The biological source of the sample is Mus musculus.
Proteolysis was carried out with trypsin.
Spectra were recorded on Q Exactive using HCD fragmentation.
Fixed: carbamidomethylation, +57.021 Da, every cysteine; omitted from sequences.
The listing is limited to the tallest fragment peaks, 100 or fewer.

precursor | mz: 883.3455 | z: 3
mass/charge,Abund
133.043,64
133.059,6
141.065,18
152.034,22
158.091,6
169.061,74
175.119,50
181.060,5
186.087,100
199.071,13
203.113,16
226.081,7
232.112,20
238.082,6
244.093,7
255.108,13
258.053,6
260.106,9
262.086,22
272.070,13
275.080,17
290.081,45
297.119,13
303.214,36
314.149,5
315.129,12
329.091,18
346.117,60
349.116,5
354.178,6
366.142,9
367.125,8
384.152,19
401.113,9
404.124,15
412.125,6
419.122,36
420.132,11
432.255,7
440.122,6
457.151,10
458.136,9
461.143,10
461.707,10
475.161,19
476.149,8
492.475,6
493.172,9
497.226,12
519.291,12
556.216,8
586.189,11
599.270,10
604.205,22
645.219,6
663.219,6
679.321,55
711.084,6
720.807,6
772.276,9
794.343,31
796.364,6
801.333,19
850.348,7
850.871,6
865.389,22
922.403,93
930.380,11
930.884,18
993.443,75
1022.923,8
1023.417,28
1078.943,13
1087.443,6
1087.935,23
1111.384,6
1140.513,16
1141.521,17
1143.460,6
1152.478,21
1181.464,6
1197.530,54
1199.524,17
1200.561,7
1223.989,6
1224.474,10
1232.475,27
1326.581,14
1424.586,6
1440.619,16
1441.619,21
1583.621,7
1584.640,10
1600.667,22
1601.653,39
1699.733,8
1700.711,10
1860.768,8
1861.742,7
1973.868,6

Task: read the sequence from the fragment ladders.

The neutral mass of the precursor (m/z 883.3455, 3+) is 2647.015 Da.

y ions: C-terminus first, starting mass water plus a proton (19.018):
y1 175.119: +156.101 = R
y2 303.214: +128.095 = K
y3 432.255: +129.041 = E
y4 519.291: +87.036 = S
y5 679.321: +160.030 = C(+57.02)
y6 794.343: +115.022 = D
y7 865.389: +71.046 = A
y8 922.403: +57.014 = G
y9 993.443: +71.040 = A
y10 1140.513: +147.070 = F
y11 1197.530: +57.017 = G
y12 1326.581: +129.051 = E
y13 1440.619: +114.038 = N
y14 1600.667: +160.048 = C(+57.02)
y15 1699.733: +99.066 = V
Going from the last y ion to the whole peptide (MH+): 948.29 = an unresolved gap

b-ion ladder, read starting at the N-terminus, from a single proton (1.007):
b2 186.087: +185.080 = tentatively A + N, or G + Q, order unknown
b3 346.117: +160.030 = C(+57.02)
b4 475.161: +129.044 = E
b5 604.205: +129.044 = E

Given the precursor mass, the b ion at 604.205 and the y ion at 1699.733 break bonds that are 345.09 apart: an unresolved gap

So far the sequence reads [185.080]CEE[345.09]VCNEGFAGADCSEKR, with masses in place of the unread parts.

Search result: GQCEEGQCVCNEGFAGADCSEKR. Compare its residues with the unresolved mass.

GQ weighs 185.080, for the gap of 185.080.
GQC[Carbamidomethyl] weighs 345.111, for the gap of 345.09.
The peptide's calculated mass is 2647.016 Da.

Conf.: 99%
Marked peaks: 175.119 -> y1+, 303.214 -> y2+, 432.255 -> y3+, 519.291 -> y4+, 679.321 -> y5+, 794.343 -> y6+, 865.389 -> y7+, 922.403 -> y8+, 461.707 -> y8++, 993.443 -> y9+, 497.226 -> y9++, 1140.513 -> y10+, 1197.530 -> y11+, 599.270 -> y11++, 1326.581 -> y12+, 1440.619 -> y13+, 720.807 -> y13++, 1600.667 -> y14+, 1699.733 -> y15+, 850.348 -> y15++, 930.380 -> y16++, 1022.923 -> y18++, 1087.443 -> y19++, 186.087 -> b2+, 346.117 -> b3+, 475.161 -> b4+, 604.205 -> b5+, 1583.621 -> y14-NH3+, 1078.943 -> y19-NH3++, 1143.460 -> y20-NH3++, 169.061 -> b2-NH3+, 329.091 -> b3-NH3+, 457.151 -> b4-H2O+, 458.136 -> b4-NH3+, 586.189 -> b5-H2O+, 158.091 -> a2+, 226.081 -> int(NE-H2O), 232.112 -> int(CV-CO), 244.093 -> int(NE), 260.106 -> int(CV), 262.086 -> int(CE-CO), 272.070 -> int(CE-H2O), 275.080 -> int(CN), 290.081 -> int(CE), 297.119 -> int(EGQ-H2O), 315.129 -> int(EGQ), 401.113 -> int(CEE-H2O), 404.124 -> int(CNE), 419.122 -> int(CEE), 461.143 -> int(CNEG), 476.149 -> int(CEEG), 133.043 -> imm. C(cam), 930.884 -> y16++ 13C, 1141.521 -> y10+ 13C, 1441.619 -> y13+ 13C